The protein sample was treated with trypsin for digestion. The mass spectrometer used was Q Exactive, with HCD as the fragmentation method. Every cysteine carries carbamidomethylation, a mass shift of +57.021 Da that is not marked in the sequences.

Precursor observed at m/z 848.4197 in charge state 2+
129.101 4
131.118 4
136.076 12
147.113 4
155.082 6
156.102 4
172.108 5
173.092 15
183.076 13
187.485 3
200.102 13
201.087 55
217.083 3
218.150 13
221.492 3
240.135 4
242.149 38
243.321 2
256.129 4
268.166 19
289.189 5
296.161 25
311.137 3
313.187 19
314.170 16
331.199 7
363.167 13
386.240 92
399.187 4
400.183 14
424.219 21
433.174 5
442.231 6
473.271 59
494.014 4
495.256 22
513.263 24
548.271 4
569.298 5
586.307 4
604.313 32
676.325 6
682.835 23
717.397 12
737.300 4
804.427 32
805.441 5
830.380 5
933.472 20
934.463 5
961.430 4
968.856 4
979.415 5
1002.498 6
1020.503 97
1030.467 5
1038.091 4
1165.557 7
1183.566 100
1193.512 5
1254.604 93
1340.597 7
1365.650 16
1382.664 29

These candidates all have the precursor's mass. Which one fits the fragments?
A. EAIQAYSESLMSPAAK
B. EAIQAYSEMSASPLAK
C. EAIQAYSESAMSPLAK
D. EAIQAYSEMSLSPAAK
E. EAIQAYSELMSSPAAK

Option A: EAIQAYSESLMSPAAK. Matched fragment ions of the b and y series: 18 for A, 13 for B, 14 for C, 16 for D and 16 for E.

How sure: 0.99
What each peak is: y_11 at 1183.566 | y_10 at 1020.503 | y_12 at 1254.604 | y_4 at 386.240 | y_5 at 473.271 | b_2 at 201.087 | internal IQ at 242.149 | y_8 at 804.427 | y_6 at 604.313 | y_13 at 1382.664 | b_3-H2O at 296.161 | b_5 at 513.263 | y_13-H2O++ at 682.835 | b_5-H2O at 495.256 | b_4-H2O at 424.219 | y_9 at 933.472 | internal AIQ at 313.187 | b_3 at 314.170 | a_2 at 173.092 | y_2 at 218.150 | b_2-H2O at 183.076 | internal QA at 200.102 | internal QAY at 363.167 | Imm-Y at 136.076 | y_7 at 717.397 | y_11-H2O at 1165.557 | y_10-H2O at 1002.498 | b_6 at 676.325 | b_4 at 442.231 | internal QA-CO at 172.108 | y_3 at 289.189 | internal SPA at 256.129 | y_6-H2O at 586.307 | b_9-H2O at 961.430 | y_1 at 147.113 | internal PAA at 240.135 | y_1-H2O at 129.101 | internal SE at 217.083